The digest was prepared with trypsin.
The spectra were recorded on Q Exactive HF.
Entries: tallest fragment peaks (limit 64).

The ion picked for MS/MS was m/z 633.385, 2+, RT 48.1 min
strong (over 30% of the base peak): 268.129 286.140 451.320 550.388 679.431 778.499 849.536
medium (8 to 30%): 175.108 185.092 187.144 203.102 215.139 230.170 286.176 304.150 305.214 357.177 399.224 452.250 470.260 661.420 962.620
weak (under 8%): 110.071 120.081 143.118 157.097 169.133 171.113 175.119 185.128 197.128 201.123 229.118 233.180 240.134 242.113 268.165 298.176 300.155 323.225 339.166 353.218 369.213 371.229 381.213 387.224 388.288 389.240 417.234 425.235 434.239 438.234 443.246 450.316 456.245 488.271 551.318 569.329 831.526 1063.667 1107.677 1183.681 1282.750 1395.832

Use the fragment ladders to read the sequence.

The uncharged mass of the precursor at m/z 633.385 (2+) is 1264.755 Da.

We read the y series from the C-terminus, starting from water plus a proton (19.018):
y1 451.320: +432.302 = K(+304.21)
y2 550.388: +99.068 = V
y3 679.431: +129.043 = E
y4 778.499: +99.068 = V
y5 849.536: +71.037 = A
y6 962.620: +113.084 = L/I
y7 1063.667: +101.047 = T
Whole peptide (MH+) minus the last y ion: 202.10 = a gap that fits A + M, or T + T (order open)

b series, read from the N-terminus, beginning at a proton (1.007):
b2 203.102: +202.095 = a gap that fits A + M, or T + T (order open)
b3 304.150: +101.048 = T
b4 417.234: +113.084 = L/I
b5 488.271: +71.037 = A

Combined: (202.095 Da)TLAVEVK[TMTpro]. These steps give only the mass of each gap. L is written for L/I.

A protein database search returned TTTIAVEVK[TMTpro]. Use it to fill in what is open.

- TT: calculated 202.095, observed 202.095
Its calculated mass is 1264.756 Da, and the precursor gives 1264.755.

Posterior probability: 0.99
Annotation: y1 = 451.32, y2 = 550.39, y3 = 679.43, y4 = 778.50, y5 = 849.54, y6 = 962.62, y7 = 1063.67, b2 = 203.10, b3 = 304.15, b4 = 417.23, b5 = 488.27, y3-H2O = 661.42, y5-H2O = 831.53, b2-H2O = 185.09, b3-H2O = 286.14, b4-H2O = 399.22, b5-H2O = 470.26, b6-H2O = 569.33, a2 = 175.11, a4 = 389.24, int(AV-CO) = 143.12, int(AV) = 171.11, int(IA) = 185.13, int(TI-CO) = 187.14, int(TI-H2O) = 197.13, int(VE-CO) = 201.12, int(TI) = 215.14, int(VE) = 229.12, int(TIA-H2O) = 268.17, int(TIA) = 286.18, int(AVE) = 300.16, int(TTIA) = 387.22, cleaved tag = 305.21